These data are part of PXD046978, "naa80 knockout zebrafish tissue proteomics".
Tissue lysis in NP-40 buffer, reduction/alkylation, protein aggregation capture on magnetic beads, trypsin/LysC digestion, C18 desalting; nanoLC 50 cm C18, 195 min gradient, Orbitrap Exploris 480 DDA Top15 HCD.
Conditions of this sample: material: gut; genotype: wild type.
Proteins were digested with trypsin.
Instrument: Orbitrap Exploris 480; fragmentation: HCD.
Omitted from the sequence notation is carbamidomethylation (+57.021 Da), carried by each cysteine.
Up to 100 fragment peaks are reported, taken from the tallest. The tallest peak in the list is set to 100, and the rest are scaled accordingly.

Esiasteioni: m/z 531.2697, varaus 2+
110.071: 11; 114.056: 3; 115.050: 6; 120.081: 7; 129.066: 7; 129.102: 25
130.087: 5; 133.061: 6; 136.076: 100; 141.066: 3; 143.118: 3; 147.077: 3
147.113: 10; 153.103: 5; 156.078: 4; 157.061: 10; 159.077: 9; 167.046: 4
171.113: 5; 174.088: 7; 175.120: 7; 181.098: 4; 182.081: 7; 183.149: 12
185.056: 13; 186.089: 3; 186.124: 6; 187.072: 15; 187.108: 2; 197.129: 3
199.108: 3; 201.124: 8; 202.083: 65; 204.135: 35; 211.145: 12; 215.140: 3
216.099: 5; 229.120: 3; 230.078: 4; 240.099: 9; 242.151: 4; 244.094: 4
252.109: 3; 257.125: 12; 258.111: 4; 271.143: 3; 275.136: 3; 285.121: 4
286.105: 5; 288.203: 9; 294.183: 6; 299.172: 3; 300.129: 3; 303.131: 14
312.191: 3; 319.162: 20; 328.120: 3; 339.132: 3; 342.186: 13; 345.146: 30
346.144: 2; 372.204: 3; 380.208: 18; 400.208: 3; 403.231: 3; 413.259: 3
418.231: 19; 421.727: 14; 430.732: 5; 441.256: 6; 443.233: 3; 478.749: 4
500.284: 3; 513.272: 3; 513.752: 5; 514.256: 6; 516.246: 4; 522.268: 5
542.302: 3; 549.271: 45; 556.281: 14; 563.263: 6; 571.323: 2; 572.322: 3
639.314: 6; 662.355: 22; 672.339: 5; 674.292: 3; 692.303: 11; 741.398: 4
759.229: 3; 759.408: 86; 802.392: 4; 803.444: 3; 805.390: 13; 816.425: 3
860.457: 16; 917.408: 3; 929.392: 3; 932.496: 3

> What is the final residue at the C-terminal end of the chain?
That is lysine (K).

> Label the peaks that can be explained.
- 129.102: y1-H2O
- 130.087: y1-NH3
- 147.113: y1
- 171.113: internal TP-CO
- 174.088: a2
- 181.098: internal TP-H2O
- 183.149: internal PI-CO
- 185.056: b2-NH3
- 186.124: y2-H2O
- 187.108: y2-NH3
- 199.108: internal TP
- 202.083: b2
- 204.135: y2
- 211.145: internal PI
- 216.099: internal NT
- 285.121: b3-H2O
- 286.105: b3-NH3
- 294.183: internal TPI-H2O
- 303.131: b3
- 312.191: internal TPI
- 319.162: y3
- 342.186: internal PIM
- 346.144: internal MVD
- 380.208: y7 2+
- 418.231: y4
- 421.727: y8-H2O 2+
- 430.732: y8 2+
- 441.256: internal PIMV
- 443.233: internal TPIM
- 478.749: y9-H2O 2+
- 513.272: b5
- 522.268: precursor-H2O 2+
- 549.271: y5
- 556.281: internal PIMVD
- 662.355: y6
- 741.398: y7-H2O
- 759.408: y7
- 860.457: y8

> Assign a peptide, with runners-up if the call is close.
SNTPIMVDGK
Confidence in the match: firm